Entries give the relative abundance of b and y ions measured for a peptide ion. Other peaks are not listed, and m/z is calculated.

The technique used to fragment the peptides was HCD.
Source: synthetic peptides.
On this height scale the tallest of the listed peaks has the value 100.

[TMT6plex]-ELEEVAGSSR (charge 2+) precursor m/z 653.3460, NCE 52
175.119	68	y1
262.151	14	y2
349.183	6	y3
359.213	100	b1
406.204	10	y4
472.297	41	b2
477.242	9	y5
576.310	12	y6
601.339	67	b3
705.353	6	y7
730.382	55	b4
829.450	6	b5
834.395	2	y8
900.488	2	b6
947.479	2	y9

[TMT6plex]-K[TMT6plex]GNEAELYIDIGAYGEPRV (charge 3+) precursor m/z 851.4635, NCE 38
294.218	1	b1²⁺
322.728	2	b2²⁺
371.240	38	y3
379.750	4	b3²⁺
444.271	23	b4²⁺
479.790	22	b5²⁺
544.311	100	b6²⁺
557.304	5	y5
587.428	3	b1
600.853	64	b7²⁺
682.385	29	b8²⁺
720.367	6	y6
738.927	6	b9²⁺
758.492	2	b3
791.405	4	y7
796.440	29	b10²⁺
848.426	24	y8
852.982	2	b11²⁺
881.493	3	b12²⁺
887.535	4	b4
958.572	3	b5
961.510	21	y9
1076.537	15	y10
1087.615	11	b6
1189.621	11	y11
1200.699	5	b7
1352.684	6	y12
1363.762	3	b8
1465.769	2	y13

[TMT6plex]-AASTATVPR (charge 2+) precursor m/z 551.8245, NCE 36
175.119	60	y1
272.172	32	y2
301.207	22	b1
371.240	6	y3
372.244	12	b2
459.276	11	b3
472.288	9	y4
560.324	26	b4
631.361	51	b5
644.373	5	y6
731.405	23	y7
732.409	100	b6
802.442	44	y8
831.477	33	b7

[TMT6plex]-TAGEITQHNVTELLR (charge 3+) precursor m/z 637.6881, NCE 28
175.119	23	y1
288.203	4	y2
331.218	4	b1
401.287	17	y3
459.276	4	b3
491.277	96	y8²⁺
530.330	10	y4
534.288	62	b8²⁺
555.307	8	y9²⁺
588.319	75	b4
591.309	100	b9²⁺
605.831	31	y10²⁺
631.377	65	y5
640.843	50	b10²⁺
662.373	25	y11²⁺
691.367	6	b11²⁺
701.403	54	b5
730.446	54	y6
755.889	23	b12²⁺
790.923	2	y14²⁺
802.451	35	b6
812.431	17	b13²⁺
844.489	98	y7
868.973	10	b14²⁺
930.509	56	b7
981.548	50	y8
1109.606	10	y9
1210.654	4	y10

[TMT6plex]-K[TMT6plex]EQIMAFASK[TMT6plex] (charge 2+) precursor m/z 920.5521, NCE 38
376.276	78	y1
463.308	100	y2
534.345	54	y3
544.831	23	b5²⁺
580.349	25	b6²⁺
587.428	78	b1
653.883	13	b7²⁺
681.413	36	y4
689.402	8	b8²⁺
716.471	52	b2
752.450	41	y5
844.529	72	b3
883.491	43	y6
957.613	50	b4
996.575	16	y7
1088.654	50	b5
1124.634	16	y8
1159.691	38	b6
1253.676	19	y9
1306.759	37	b7
1377.797	18	b8
1464.828	6	b9

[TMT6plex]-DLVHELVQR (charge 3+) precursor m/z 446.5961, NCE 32
175.119	13	y1
303.178	7	y2
345.197	18	b1
347.708	38	b4²⁺
391.219	30	y6²⁺
402.246	20	y3
412.229	33	b5²⁺
458.281	53	b2
468.771	9	b6²⁺
497.296	1	y8²⁺
515.330	47	y4
518.305	2	b7²⁺
557.350	100	b3
644.373	68	y5
694.409	5	b4
781.432	14	y6
823.451	1	b5

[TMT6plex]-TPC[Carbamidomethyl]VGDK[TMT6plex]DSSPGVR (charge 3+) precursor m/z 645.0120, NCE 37
175.119	33	y1
331.218	56	b1
428.262	14	y4
515.294	6	y5
537.809	53	y8²⁺
588.301	8	b3
595.322	3	y9²⁺
602.326	56	y6
608.842	3	b7²⁺
623.833	8	y10²⁺
666.355	33	b8²⁺
673.367	6	y11²⁺
687.370	3	b4
709.871	8	b9²⁺
717.353	6	y7
744.391	11	b5
753.387	31	b10²⁺
801.909	100	y13²⁺
830.424	22	b12²⁺
859.418	19	b6
879.958	14	b13²⁺
1074.610	3	y8
1246.659	6	y10

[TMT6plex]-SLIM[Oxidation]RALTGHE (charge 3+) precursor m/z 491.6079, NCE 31
148.060	18	y1
285.119	12	y2
317.202	1	b1
342.141	4	y3
423.757	4	b5²⁺
430.286	6	b2
443.188	5	y4
459.276	2	b6²⁺
515.818	5	b7²⁺
543.370	7	b3
556.273	3	y5
566.341	10	b8²⁺
594.852	100	b9²⁺
627.310	3	y6
663.382	16	b10²⁺

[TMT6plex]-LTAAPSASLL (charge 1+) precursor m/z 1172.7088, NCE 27
343.254	9	b1
444.302	10	b2
515.339	26	b3
586.376	100	b4
587.340	20	y6
658.377	5	y7
683.429	2	b5
770.461	6	b6
830.462	2	y9
841.498	14	b7
928.530	14	b8
1041.614	16	b9

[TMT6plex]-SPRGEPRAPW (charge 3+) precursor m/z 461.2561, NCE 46
205.097	17	y1
285.682	25	b3²⁺
302.150	86	y2
314.192	10	b4²⁺
317.202	100	b1
373.187	6	y3
378.714	62	b5²⁺
427.240	20	b6²⁺
529.288	5	y4
626.341	74	y5
756.420	6	b5
812.405	26	y7
853.473	12	b6

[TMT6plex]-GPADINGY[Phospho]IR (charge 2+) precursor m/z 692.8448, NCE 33
175.119	43	y1
287.192	35	b1
288.203	6	y2
455.282	11	b3
531.233	2	y3
549.753	6	y9²⁺
570.308	100	b4
588.254	9	y4
683.393	15	b5
702.297	12	y5
797.435	12	b6
815.381	70	y6
854.457	13	b7
930.408	7	y7
1097.487	18	b8
1098.498	28	y9
1210.571	21	b9

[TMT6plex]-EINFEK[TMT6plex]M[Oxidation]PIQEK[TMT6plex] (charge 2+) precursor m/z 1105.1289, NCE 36
359.213	57	b1
376.276	57	y1
472.297	31	b2
505.318	32	y2
586.340	40	b3
610.358	10	b6²⁺
633.377	46	y3
674.407	5	y7²⁺
683.876	5	b7²⁺
732.402	3	b8²⁺
733.408	21	b4
746.461	5	y4
788.944	3	b9²⁺
812.463	5	y9²⁺
843.514	100	y5
852.973	3	b10²⁺
862.451	40	b5
869.484	2	y10²⁺
917.495	3	b11²⁺
926.026	4	y11²⁺
990.549	10	y6
1219.709	64	b6
1347.807	3	y7
1366.744	8	b7
1623.918	2	y9
1704.939	2	b10
1737.961	2	y10